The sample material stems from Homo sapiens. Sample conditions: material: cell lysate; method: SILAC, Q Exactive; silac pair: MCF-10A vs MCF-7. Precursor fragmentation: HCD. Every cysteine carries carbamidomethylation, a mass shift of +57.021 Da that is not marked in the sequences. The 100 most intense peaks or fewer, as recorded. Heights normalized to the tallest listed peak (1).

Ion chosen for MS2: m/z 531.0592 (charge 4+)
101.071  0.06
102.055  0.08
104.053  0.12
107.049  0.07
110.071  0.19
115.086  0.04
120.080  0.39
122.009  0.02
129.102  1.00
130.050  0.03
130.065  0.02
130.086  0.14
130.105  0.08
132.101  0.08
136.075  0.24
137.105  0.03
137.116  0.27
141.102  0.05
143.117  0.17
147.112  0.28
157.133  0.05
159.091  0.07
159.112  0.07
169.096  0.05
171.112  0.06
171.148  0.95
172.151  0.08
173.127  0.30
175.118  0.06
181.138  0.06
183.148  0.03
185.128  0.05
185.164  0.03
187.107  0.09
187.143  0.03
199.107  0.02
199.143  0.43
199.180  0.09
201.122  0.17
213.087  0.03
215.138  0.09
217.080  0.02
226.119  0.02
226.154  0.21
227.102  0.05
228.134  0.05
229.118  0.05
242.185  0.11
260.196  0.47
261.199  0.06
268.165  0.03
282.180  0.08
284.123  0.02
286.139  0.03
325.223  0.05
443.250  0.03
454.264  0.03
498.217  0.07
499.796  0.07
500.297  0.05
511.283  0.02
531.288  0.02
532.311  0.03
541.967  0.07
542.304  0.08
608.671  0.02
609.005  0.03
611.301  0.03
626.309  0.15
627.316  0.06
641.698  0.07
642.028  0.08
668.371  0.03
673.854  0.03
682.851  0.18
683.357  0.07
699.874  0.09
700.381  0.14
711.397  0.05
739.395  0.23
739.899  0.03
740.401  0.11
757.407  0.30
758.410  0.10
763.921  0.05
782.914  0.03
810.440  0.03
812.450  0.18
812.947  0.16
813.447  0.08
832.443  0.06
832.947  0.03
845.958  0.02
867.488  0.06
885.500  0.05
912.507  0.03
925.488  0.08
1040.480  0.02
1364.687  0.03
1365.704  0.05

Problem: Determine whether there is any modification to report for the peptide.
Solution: The answer is no.

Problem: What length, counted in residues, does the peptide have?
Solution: It contains 20 residues.

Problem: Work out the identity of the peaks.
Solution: 147.112: y1 +K, 260.196: y2 +I, 700.381: y6, 757.407: y7 +G, 885.500: y8 +K, 443.250: y8^2, 499.796: y9^2 +L, 699.874: y13^2, 763.921: y14^2 +K, 812.450: y15^2 +P, 541.967: y15^3, 912.507: y17^2 +SL, 608.671: y17^3, 641.698: y18^3 +V, 199.143: b2 +VV, 129.102: y1-H2O, 130.086: y1-NH3, 242.185: y2-H2O, 739.395: y7-H2O, 867.488: y8-H2O, 171.148: a2, 284.123: GPE internal, 286.139: VEG internal, 325.223: PKV internal, 454.264: PKVE internal, 511.283: PKVEG internal, 626.309: PKVEGD internal, 102.055: imm(E), 172.151: a2 13C, 261.199: y2 13C, 500.297: y9^2 13C, 542.304: y15^3 13C, 609.005: y17^3 13C, 627.316: PKVEGD internal 13C, 642.028: y18^3 13C, 740.401: y7-H2O 13C, 758.410: y7 13C, 812.947: y15^2 13C, 813.447: y15^2 13C2

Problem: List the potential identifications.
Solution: VVVSLPKVEGDLKGPEVDIK
ID confidence: 0.99

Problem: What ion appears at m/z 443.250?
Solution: The peak at m/z 443.250 is assigned to y8^2, which represents the last 8 residues (KGPEVDIK), charge 2+.

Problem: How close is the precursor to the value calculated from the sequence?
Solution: m/z calculated: 531.0596. Resulting error: -0.7 ppm.

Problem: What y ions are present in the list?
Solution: y1, y2, y6, y7, y8, y9, y13, y14, y15, y17 and y18.